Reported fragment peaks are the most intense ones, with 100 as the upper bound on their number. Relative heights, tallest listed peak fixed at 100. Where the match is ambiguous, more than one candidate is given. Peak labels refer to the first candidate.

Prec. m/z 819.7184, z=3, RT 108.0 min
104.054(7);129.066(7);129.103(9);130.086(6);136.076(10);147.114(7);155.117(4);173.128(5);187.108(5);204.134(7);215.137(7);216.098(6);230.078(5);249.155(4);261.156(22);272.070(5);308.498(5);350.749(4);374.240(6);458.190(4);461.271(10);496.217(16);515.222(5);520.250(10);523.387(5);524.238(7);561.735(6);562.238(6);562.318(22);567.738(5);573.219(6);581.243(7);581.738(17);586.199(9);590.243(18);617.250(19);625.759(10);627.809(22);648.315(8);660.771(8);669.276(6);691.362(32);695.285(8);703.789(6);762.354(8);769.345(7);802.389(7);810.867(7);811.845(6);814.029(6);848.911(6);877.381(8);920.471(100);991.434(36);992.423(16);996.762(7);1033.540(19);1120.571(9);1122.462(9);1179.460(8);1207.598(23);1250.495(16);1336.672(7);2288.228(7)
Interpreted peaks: immonium M at 104.054; internal-GA at 129.066; y1-H2O+ at 129.103; y1-NH3+ at 130.086; y1+ at 147.114; y2-NH3+ at 187.108; y2+ at 204.134; internal-IT at 215.137; internal-GAS at 216.098; internal-ND at 230.078; y3+ at 261.156; y4+ at 374.240; y5+ at 461.271; b9++ at 496.217; b4+ at 520.250; b10++ at 561.735; b10++ isotope at 562.238; y6+ at 562.318; b11-H2O++ at 581.243; b11-NH3++ at 581.738; b11++ at 590.243; b12-NH3++ at 617.250; b12++ at 625.759; b6+ at 648.315; b13-NH3++ at 660.771; b13++ at 669.276; y7+ at 691.362; b14-H2O++ at 703.789; b7+ at 762.354; b15++ at 769.345; y8-NH3+ at 802.389; b16-H2O++ at 810.867; parent-NH3+++ at 814.029; b8+ at 877.381; y9+ at 920.471; b9+ at 991.434; y10+ at 1033.540; y11+ at 1120.571; b10+ at 1122.462; y12+ at 1207.598
Top hit: SREFGANDNMGASSITQETSLGGK
P(correct): 99%
Not ruled out: none found
Formula: C99H161N31O40S
Monoisotopic mass: 2456.1238 Da
Bond coverage: 18 of 23
Measured neutral mass: 2456.133 Da

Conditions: This sample is of Homo sapiens origin. The sample: material: colorectal tissue, microdissected cells (FFPE); clinical group: normal mucosa. Precursor fragmentation: HCD.